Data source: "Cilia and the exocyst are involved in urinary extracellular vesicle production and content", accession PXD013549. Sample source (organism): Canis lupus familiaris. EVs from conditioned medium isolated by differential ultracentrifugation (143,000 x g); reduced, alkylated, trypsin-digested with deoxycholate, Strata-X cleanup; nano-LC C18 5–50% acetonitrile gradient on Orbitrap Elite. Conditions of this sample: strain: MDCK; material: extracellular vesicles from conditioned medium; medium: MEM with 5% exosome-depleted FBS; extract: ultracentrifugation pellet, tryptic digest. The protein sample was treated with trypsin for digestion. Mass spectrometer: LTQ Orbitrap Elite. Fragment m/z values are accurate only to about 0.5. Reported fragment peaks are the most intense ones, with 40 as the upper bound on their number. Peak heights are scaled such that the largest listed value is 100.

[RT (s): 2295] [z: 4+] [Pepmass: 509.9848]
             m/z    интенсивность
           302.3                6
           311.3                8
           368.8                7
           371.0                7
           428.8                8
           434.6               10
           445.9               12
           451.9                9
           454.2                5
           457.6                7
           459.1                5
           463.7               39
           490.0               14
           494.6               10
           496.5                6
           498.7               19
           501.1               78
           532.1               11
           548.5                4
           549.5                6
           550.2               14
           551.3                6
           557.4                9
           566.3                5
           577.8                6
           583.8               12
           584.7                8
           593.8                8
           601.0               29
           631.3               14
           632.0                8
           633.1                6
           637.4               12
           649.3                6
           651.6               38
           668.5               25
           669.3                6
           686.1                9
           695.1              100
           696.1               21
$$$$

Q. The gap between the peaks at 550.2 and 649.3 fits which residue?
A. It works out to 99.1, which fits valine (V) (residue mass 99.1).

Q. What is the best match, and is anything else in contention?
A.
  (cam)-AC(cam)C(cam)TVSTSQELHKDTSR [85%]

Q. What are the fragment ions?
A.
- y12³⁺, 463.7
- b4-H2O, 532.1
- b4, 550.2
- b4 13C, 551.3
- y9²⁺, 557.4
- y15³⁺, 583.8
- y10²⁺, 601.0
- b5-H2O or y16-H2O³⁺, 631.3
- b5, 649.3
- y11²⁺, 651.6
- y12²⁺, 695.1

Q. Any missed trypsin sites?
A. 1; cleavage was missed after K13.

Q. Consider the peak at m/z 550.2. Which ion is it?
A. That peak, m/z 550.2, is b4: the first 4 residues (ACCT), charge 1+.

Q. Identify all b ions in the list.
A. b4 and b5.